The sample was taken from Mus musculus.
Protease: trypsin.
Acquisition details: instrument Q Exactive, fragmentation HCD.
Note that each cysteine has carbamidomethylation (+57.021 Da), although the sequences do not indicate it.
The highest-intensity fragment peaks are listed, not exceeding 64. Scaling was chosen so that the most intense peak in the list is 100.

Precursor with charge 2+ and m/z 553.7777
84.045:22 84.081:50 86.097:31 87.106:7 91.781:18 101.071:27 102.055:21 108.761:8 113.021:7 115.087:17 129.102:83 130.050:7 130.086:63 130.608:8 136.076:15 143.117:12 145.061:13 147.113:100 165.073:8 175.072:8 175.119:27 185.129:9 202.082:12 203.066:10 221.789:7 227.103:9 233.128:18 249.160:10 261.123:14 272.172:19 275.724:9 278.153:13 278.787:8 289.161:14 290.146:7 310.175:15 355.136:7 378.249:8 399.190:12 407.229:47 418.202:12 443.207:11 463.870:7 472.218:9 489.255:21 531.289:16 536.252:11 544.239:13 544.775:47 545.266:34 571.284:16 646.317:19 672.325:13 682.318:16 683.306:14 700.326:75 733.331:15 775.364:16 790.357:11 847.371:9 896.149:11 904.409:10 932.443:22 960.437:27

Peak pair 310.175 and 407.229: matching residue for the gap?
The residue matching the gap of 97.054 is proline (P), residue mass 97.053.

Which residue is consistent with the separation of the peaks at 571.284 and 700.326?
Between the peaks lies a gap of 129.042, matching glutamate (E), for which the residue mass is 129.043.

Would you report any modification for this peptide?
No modification to report.

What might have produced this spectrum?
EGERVEPYK (secure, 99%)

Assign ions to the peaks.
{"147.11": "y1", "129.10": "y1-H2O", "700.33": "b6", "130.09": "y1-NH3", "84.08": "imm(K-NH3)", "407.23": "y3", "544.78": "p-H2O++", "545.27": "p-NH3++", "960.44": "b8", "932.44": "a8", "84.05": "imm(E-H2O)", "102.06": "a1", "489.26": "y8++", "233.13": "internal-PY-CO", "571.28": "b5", "682.32": "b6-H2O", "136.08": "imm(Y)", "310.18": "y2", "261.12": "internal-PY", "683.31": "b6-NH3", "672.33": "a6", "399.19": "b7++", "227.10": "internal-EP", "472.22": "b4"}

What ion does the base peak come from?
m/z 147.113: y1, the last residue (K), charge 1+.

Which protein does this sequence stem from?
ATP-dependent RNA helicase A (Dhx9, O70133), residues 269 to 277.

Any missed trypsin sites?
1, namely after R4.